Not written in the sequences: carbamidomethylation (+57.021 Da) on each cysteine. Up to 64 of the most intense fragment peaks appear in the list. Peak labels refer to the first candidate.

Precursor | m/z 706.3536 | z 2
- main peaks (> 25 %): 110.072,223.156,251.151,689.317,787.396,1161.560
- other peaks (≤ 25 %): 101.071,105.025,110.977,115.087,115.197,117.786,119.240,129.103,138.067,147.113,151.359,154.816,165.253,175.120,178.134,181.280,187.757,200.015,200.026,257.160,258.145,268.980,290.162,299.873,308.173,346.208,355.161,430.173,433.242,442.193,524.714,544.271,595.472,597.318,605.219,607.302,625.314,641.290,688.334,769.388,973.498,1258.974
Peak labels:
147.113,y1
346.208,y3
433.242,y4
787.396,y7
973.498,y9
1161.560,y11
251.151,b2
308.173,b3
625.314,b6
129.103,y1-H2O
257.160,y2-H2O
258.145,y2-NH3
544.271,y5-NH3
769.388,y7-H2O
290.162,b3-H2O
607.302,b6-H2O
223.156,a2
597.318,a6
355.161,int. PEQ
442.193,int. PEQS
641.290,int. PEQSAQ
101.071,immonium Q
110.072,immonium H
Peptide: HLGMSVPEQSAQK
Chance of being right: 99%
Mods: none
Chemical formula: C59H98N18O20S
Calculated mass: 1410.6925 Da
Intensity explained: 75%
Cleavages seen: 7 of 12
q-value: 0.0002
Precursor neutral mass: 1410.693 Da

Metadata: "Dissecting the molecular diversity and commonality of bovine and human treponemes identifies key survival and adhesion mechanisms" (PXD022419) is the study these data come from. Digestion was done with trypsin. Instrument for these spectra: Q Exactive.